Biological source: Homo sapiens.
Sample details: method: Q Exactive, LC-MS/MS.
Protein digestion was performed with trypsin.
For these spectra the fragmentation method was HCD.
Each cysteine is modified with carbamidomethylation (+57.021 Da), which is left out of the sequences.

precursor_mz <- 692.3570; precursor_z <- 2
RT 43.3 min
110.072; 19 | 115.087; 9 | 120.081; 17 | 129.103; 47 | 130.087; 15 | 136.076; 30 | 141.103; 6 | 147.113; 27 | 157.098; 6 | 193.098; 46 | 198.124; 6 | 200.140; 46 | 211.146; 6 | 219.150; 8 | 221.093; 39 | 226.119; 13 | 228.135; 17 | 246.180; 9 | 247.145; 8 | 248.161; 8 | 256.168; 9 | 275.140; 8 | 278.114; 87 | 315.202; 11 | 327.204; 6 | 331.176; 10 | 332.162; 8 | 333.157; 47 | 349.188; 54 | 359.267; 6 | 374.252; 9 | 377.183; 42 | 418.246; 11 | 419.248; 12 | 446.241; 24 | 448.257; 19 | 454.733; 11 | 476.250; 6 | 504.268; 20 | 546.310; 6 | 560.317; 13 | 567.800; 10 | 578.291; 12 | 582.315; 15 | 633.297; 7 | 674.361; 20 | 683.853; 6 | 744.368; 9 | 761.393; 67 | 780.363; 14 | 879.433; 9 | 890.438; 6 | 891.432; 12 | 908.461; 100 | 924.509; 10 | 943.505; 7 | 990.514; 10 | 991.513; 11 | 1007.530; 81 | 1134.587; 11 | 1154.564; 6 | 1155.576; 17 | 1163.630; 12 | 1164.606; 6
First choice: GYGVVFSNGERAK
Reliability: very strong, 99%
Alternative assignments: none close
Calculated mass: 1382.6943 Da | From protein: Cytochrome P450 2A6 (CYP2A6, P11509) | Position in protein: 113-125 | Measured neutral mass: 1382.699 Da
Explained peaks:
120.081: Imm-F
129.103: y1-H2O
130.087: y1-NH3
136.076: Imm-Y
147.113: y1
157.098: internal GV
193.098: a2
200.140: y2-H2O
219.150: internal VF-CO
221.093: b2
247.145: internal VF
256.168: internal GVV
278.114: b3
349.188: a4
374.252: y3
377.183: b4
448.257: a5
454.733: y8^2+
476.250: b5
504.268: y9^2+
560.317: y5
582.315: y11^2+
674.361: y6
744.368: y7-NH3
761.393: y7
891.432: y8-NH3
908.461: y8
1007.530: y9
1163.630: y11